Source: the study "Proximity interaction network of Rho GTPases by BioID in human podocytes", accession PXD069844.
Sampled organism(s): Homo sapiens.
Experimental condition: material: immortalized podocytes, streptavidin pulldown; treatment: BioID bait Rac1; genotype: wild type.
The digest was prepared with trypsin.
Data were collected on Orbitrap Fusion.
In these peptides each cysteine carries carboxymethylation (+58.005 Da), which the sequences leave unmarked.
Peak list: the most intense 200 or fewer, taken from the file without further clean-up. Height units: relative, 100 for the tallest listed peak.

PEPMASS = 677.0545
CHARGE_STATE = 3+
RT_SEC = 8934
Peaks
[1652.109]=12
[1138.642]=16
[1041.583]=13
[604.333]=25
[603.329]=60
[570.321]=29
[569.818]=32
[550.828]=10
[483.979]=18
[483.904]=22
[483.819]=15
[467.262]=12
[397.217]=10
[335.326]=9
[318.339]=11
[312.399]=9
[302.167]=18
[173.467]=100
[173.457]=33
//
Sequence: AGQPLPLTLPPELVPPSFR, 0.60
Measured neutral mass: 2028.142 Da
Peak labels: y5 at 603.329 | y10++ at 569.818 | y10++ iso1 at 570.321 | y5 iso1 at 604.333 | y5++ at 302.167 | y10 at 1138.642 | y9 at 1041.583 | b5 at 467.262